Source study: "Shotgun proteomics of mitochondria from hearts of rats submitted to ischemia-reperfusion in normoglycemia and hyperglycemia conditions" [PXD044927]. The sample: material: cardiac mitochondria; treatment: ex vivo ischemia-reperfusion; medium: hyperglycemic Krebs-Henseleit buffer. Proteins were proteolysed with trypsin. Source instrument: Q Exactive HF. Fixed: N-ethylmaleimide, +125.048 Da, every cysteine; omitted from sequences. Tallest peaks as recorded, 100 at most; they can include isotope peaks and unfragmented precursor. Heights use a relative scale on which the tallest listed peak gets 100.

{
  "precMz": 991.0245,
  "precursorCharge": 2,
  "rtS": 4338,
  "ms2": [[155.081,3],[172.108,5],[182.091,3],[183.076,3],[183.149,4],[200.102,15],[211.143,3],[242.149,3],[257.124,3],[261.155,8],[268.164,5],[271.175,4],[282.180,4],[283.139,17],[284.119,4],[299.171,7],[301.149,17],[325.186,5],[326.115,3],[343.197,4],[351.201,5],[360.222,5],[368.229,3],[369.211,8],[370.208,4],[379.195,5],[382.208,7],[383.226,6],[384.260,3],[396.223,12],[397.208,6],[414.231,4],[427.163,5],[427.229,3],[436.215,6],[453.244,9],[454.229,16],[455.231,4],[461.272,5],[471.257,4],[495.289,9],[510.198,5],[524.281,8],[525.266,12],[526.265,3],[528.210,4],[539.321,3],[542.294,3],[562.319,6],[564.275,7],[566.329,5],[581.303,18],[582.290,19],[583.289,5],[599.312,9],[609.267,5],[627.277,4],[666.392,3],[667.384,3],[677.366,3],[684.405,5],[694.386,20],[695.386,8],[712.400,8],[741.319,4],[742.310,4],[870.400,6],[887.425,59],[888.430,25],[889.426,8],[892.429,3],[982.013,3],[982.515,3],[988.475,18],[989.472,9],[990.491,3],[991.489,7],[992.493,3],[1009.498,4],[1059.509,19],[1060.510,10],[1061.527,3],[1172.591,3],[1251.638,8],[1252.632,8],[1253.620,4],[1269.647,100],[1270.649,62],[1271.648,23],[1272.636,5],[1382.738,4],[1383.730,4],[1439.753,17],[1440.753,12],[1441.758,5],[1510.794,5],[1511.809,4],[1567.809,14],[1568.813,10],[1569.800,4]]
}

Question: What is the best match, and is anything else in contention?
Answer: QATLGAGLPIATPCTTVNK
Confidence in the match: confident

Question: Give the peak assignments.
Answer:
261.155	y2
360.222	y3
461.272	y4
562.319	y5
887.425	y7
988.475	y8
1059.509	y9
1172.591	y10
1269.647	y11
1382.738	y12
1439.753	y13
1510.794	y14
1567.809	y15
200.102	b2
301.149	b3
414.231	b4
471.257	b5
542.294	b6
599.312	b7
712.400	b8
343.197	y3-NH3
870.400	y7-NH3
1251.638	y11-H2O
1252.632	y11-NH3
182.091	b2-H2O
183.076	b2-NH3
283.139	b3-H2O
284.119	b3-NH3
396.223	b4-H2O
397.208	b4-NH3
453.244	b5-H2O
454.229	b5-NH3
524.281	b6-H2O
525.266	b6-NH3
581.303	b7-H2O
582.290	b7-NH3
694.386	b8-H2O
172.108	a2
684.405	a8
982.013	parent-H2O++
183.149	int. LP-CO
211.143	int. LP
242.149	int. LGA
268.164	int. GLP
282.180	int. PIA
299.171	int. LGAG
326.115	int. PC
383.226	int. PIAT
427.163	int. TPC
528.210	int. TPCT
627.277	int. PCTTV
741.319	int. PCTTVN
455.231	b5-NH3 iso1
526.265	b6-NH3 iso1
583.289	b7-NH3 iso1
695.386	b8-H2O iso1
888.430	y7 iso1
889.426	y7 iso2
982.515	parent-H2O++ iso1
989.472	y8 iso1
1060.510	y9 iso1
1270.649	y11 iso1
1271.648	y11 iso2
1383.730	y12 iso1
1440.753	y13 iso1
1441.758	y13 iso2
1511.809	y14 iso1
1568.813	y15 iso1

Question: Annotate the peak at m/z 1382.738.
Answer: The m/z 1382.738 peak is y12, meaning the last 12 residues (LPIATPCTTVNK), charge 1+.

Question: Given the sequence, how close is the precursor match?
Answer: Referenced to the computed m/z of 991.0248, the error is -0.3 ppm.

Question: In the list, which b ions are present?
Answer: b2, b3, b4, b5, b6, b7 and b8.